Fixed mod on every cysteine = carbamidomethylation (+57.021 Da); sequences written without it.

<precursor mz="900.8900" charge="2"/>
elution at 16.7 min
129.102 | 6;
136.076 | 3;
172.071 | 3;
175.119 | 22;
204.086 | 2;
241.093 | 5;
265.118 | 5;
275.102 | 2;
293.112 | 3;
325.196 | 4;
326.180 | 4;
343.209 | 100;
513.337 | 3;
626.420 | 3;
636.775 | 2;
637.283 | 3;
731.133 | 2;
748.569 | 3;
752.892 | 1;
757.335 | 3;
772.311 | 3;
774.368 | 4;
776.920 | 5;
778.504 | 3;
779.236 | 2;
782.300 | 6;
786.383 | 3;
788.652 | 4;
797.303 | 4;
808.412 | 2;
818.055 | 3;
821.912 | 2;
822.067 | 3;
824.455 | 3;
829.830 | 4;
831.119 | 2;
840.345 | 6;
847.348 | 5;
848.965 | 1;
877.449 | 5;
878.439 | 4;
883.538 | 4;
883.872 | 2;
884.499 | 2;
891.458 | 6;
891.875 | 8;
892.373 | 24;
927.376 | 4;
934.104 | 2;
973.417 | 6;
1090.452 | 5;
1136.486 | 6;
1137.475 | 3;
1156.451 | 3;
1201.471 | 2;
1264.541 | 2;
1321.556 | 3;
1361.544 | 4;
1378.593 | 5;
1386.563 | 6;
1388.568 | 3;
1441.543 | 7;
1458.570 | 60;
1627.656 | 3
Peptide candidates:
1. NGSFGGQYSECRDPAR, 0.90
Mods: only the fixed ones | Chemical formula: C73H109N25O27S | Calculated mass: 1799.7645 Da | Precursor error: +0.5 ppm | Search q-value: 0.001 | Protein's organism: Homo sapiens | Neutral mass: 1799.765 Da | Residues the ladder does not order: N1-G2, S3-E10, C11-D13, P14-A15
Assignments:
175.119,y1
343.209,y3
774.368,y6
172.071,b2
1458.570,b13
325.196,y3-H2O
326.180,y3-NH3
757.335,y6-NH3
973.417,y8-NH3
1136.486,y9-NH3
1264.541,y10-NH3
1321.556,y11-NH3
241.093,b3-H2O
1441.543,b13-NH3
892.373,parent-NH3²⁺
136.076,imm Y

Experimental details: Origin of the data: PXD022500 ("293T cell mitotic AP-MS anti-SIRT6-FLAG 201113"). The material is from Homo sapiens. Sample conditions: strain: HEK293T; material: cells; treatment: paclitaxel (mitotic arrest); time: mitosis; medium: DMEM with 10% fetal bovine serum; extract: anti-FLAG immunoprecipitation, in-gel digest. The proteins had been digested by trypsin. Mass spectrometer Q Exactive HF, fragmentation HCD.